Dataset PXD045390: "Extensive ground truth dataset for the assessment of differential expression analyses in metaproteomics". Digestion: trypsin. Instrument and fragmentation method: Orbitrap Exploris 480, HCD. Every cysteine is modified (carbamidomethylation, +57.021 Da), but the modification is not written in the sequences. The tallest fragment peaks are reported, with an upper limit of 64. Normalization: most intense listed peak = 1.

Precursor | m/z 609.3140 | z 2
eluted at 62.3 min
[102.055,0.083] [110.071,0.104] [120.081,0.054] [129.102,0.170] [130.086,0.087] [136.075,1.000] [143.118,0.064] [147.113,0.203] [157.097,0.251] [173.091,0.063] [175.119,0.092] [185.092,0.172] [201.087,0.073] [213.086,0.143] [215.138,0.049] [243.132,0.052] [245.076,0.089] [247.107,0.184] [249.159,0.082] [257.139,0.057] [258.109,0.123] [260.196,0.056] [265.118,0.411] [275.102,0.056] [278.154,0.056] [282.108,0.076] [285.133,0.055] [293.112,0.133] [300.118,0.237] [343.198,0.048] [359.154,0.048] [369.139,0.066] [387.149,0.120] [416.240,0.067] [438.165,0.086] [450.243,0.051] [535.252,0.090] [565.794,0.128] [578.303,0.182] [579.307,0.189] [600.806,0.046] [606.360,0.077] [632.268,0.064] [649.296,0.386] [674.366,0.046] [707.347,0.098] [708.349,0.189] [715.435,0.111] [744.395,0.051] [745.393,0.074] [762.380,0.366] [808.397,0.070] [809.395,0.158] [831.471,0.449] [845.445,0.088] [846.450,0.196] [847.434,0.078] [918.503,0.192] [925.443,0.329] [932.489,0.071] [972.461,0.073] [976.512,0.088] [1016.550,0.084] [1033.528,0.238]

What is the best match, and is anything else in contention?
SPDSPQFQALK
Assignment confidence: very high, 99%

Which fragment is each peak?
m/z 147.113: y1
m/z 260.196: y2
m/z 606.360: y5
m/z 831.471: y7
m/z 416.240: y7++
m/z 918.503: y8
m/z 1033.528: y9
m/z 565.794: y10++
m/z 185.092: b2
m/z 300.118: b3
m/z 387.149: b4
m/z 129.102: y1-H2O
m/z 130.086: y1-NH3
m/z 282.108: b3-H2O
m/z 369.139: b4-H2O
m/z 157.097: a2
m/z 359.154: a4
m/z 120.081: imm F
Another precursor seems to contribute: EDYTEGAFAGR, charge 2, m/z 608.27; its peaks: y1 175.119, b2 245.076, y4 450.243, y6 578.303, y7 707.347, y8 808.397